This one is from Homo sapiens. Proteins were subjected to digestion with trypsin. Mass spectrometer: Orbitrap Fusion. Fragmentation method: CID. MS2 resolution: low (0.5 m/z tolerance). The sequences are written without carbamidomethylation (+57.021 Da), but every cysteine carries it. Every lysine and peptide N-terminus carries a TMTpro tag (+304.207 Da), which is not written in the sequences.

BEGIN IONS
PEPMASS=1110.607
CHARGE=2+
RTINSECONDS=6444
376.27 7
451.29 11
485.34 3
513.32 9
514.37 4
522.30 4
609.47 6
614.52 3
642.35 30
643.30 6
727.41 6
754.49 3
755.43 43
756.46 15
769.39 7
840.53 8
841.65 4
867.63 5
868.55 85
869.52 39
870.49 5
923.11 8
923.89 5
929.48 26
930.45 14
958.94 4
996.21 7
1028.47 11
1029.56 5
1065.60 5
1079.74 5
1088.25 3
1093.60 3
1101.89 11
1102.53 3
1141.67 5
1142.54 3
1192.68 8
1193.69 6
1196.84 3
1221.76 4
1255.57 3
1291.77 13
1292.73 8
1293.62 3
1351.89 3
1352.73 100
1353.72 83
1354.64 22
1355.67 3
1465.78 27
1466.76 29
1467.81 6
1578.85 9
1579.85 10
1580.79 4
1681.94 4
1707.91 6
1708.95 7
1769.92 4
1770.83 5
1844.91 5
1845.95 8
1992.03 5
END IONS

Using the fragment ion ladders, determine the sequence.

Precursor (2+) at m/z 1110.607: neutral mass 2219.199 Da.

y series, read from the C-terminus, starting from water plus a proton (19.018):
y1 451.29: +432.27 = K(+304.21)
y2 522.30: +71.01 = A
y3 609.47: +87.17 = S
y4 769.39: +159.92 = C(+57.02)
y5 929.48: +160.09 = C(+57.02)
y6 1028.47: +98.99 = V
y7 1141.67: +113.20 = L/I
y8 1255.57: +113.90 = N
y9 1352.73: +97.16 = P
y10 1465.78: +113.05 = L/I
y11 1578.85: +113.07 = L/I
y12 1707.91: +129.06 = E
y13 1844.91: +137.00 = H
Delta mass, final y ion to intact peptide (MH+): 375.30 = A with the terminal +304.21

Take a proton (1.007) as the start and read the b series from the N-terminus:
b1 376.27: +375.26 = A with the terminal +304.21
b2 513.32: +137.05 = H
b3 642.35: +129.03 = E
b4 755.43: +113.08 = L/I
b5 868.55: +113.12 = L/I
b7 1079.74: +211.19 = a gap (could be N + P, in either order)
b8 1192.68: +112.94 = L/I
b9 1291.77: +99.09 = V
b? 1769.92: +478.15 = a gap (residues unknown)
Whole peptide (MH+, less water) minus the last b ion: 432.28 = K(+304.21)

Matched peptide: AHEILPNLVCCSAK. Calculated mass: 2219.205 Da. The ladders do not distinguish L from I.

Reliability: 0.99
Peak assignments: b1 (376.27), y1 (451.29), a2 (485.34), b2 (513.32), b2 13C (514.37), y2 (522.30), y3 (609.47), b3 (642.35), b3 13C (643.30), a4 (727.41), b4 (755.43), b4 13C (756.46), y4 (769.39), a5 (840.53), b5 (868.55), b5 13C (869.52), y13(2+) (923.11), y5 (929.48), y5 13C (930.45), y6 (1028.47), y6 13C (1029.56), b7 (1079.74), precursor-H2O(2+) (1101.89), y7 (1141.67), y7 13C (1142.54), b8 (1192.68), b8 13C (1193.69), y8 (1255.57), b9 (1291.77), b9 13C (1292.73), y9 (1352.73), y9 13C (1353.72), y10 (1465.78), y10 13C (1466.76), y11 (1578.85), y11 13C (1579.85), b12-NH3 (1681.94), y12 (1707.91), y12 13C (1708.95), b13 (1769.92), b13 13C (1770.83), y13 (1844.91)